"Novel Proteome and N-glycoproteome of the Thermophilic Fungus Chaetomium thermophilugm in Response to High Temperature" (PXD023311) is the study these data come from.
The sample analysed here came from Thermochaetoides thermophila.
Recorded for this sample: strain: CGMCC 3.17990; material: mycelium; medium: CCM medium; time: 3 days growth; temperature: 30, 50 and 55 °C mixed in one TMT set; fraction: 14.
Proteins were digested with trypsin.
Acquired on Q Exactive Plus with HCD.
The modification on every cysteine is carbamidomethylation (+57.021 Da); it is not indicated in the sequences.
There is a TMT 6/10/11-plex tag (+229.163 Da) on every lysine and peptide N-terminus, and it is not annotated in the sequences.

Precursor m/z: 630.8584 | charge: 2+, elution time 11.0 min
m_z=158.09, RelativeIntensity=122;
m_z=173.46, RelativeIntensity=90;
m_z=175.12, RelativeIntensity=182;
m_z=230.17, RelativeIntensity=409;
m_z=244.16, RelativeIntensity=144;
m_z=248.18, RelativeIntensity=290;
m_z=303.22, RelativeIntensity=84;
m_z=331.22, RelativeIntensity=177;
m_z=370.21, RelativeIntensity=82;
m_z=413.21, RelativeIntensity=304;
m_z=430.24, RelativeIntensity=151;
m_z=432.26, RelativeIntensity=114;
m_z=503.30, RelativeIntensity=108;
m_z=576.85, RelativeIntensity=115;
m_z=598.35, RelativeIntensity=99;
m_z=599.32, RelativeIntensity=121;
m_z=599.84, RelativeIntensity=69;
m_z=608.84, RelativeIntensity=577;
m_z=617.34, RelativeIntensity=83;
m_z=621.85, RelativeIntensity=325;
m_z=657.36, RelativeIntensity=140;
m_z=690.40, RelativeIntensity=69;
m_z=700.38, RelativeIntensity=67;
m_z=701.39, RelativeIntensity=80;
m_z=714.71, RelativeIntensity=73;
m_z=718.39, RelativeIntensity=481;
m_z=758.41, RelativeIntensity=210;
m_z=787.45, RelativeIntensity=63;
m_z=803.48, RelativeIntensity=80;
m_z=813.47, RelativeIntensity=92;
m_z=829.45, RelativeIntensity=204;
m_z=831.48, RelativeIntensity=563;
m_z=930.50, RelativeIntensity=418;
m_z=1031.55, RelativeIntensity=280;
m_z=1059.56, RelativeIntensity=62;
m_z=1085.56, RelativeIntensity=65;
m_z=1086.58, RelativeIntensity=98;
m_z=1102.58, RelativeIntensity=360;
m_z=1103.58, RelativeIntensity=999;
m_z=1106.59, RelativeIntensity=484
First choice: TTAGGTLPTGR
Est. probability: 99%
Calculated mass: 1259.7037 Da; Mass error: -1.1 ppm; Backbone bonds with an ion: 8 of 10; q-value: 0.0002; Taxon: Chaetomium thermophilum; Order not shown by the fragments: P8-G10
Fragment ions:
831.48	b7
718.39	b6
930.50	y10
230.17	whole tag
621.85	precursor-H2O++
413.21	y4-NH3
758.41	y8
829.45	y9
175.12	y1
331.22	b1
430.24	y4
158.09	y1-NH3
432.26	b2
503.30	b3
1086.58	b10
813.47	b7-H2O
303.22	a1
617.34	b5
701.39	y7
803.48	a7
690.40	a6
700.38	b6-H2O